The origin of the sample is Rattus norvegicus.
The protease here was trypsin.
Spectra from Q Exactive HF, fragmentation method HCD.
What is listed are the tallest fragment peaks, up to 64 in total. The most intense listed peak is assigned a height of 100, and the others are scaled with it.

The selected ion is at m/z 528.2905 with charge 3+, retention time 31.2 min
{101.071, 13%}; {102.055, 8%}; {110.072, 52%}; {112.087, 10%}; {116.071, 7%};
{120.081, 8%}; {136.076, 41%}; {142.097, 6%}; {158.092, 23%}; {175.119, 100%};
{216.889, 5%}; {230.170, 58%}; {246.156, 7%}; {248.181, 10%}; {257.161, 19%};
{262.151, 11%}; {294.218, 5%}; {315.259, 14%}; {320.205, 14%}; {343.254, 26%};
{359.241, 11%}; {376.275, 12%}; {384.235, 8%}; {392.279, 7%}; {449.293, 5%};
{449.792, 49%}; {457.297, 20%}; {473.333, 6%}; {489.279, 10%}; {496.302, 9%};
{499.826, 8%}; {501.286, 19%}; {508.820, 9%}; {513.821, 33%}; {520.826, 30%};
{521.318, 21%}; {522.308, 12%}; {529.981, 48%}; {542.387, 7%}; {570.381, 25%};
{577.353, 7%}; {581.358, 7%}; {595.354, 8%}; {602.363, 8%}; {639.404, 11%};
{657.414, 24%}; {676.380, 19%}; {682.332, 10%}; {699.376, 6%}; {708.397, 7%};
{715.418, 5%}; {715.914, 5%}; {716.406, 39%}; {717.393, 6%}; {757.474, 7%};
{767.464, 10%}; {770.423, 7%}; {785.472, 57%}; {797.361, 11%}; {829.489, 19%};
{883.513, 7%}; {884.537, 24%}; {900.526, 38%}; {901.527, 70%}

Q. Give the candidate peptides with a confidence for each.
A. [+229.1629]-VGDPTAHPGSLFR (95%)

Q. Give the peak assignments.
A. 175.119 is y1, 522.308 is y4, 676.380 is y6, 501.286 is b3, 699.376 is b5, 770.423 is b6, 158.092 is y1-NH3, 110.072 is imm. H, 112.087 is imm. R-NH3, 120.081 is imm. F, 230.170 is whole tag

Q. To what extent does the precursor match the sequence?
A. m/z (calc) = 528.2895; error = +1.9 ppm.

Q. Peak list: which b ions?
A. b3, b5 and b6.